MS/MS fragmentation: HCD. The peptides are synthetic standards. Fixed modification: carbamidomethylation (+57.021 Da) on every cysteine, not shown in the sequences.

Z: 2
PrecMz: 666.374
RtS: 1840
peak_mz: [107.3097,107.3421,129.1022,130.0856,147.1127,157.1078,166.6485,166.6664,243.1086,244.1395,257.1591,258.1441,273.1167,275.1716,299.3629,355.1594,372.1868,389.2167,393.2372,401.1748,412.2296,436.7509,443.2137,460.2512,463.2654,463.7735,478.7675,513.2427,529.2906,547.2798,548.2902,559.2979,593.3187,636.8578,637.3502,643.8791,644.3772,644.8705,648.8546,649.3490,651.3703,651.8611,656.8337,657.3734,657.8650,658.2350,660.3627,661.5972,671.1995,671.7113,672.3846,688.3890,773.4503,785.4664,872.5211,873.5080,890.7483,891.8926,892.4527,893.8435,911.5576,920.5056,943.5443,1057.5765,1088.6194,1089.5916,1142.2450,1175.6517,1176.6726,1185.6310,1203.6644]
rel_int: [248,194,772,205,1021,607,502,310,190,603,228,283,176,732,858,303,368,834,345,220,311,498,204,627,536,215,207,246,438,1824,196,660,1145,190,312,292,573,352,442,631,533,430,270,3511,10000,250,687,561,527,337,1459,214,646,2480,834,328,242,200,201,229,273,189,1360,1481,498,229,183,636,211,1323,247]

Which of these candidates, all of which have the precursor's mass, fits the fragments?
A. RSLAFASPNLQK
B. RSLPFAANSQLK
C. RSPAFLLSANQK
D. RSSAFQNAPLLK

The answer is RSPAFLLSANQK, option C.

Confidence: firm
Annotated peaks: {"y1": 147.1127, "y2": 275.1716, "y3": 389.2167, "y4": 460.2512, "y5": 547.2798, "y6": 660.3627, "y7": 773.4503, "y8": 920.5056, "y10": 1088.6194, "y11": 1175.6517, "b2": 244.1395, "b4": 412.2296, "b5": 559.2979, "b6": 672.3846, "b7": 785.4664, "b7 2+": 393.2372, "b8 2+": 436.7509, "b9": 943.5443, "b10": 1057.5765, "b10 2+": 529.2906, "b11": 1185.6310, "b11 2+": 593.3187, "y1-H2O": 129.1022, "y1-NH3": 130.0856, "y2-H2O": 257.1591, "y2-NH3": 258.1441, "y3-NH3": 372.1868, "b9-H2O 2+": 463.2654, "parent-H2O 2+": 657.3734, "parent-NH3 2+": 657.8650, "int(NQ)": 243.1086, "int(SAN)": 273.1167, "int(SANQ)": 401.1748}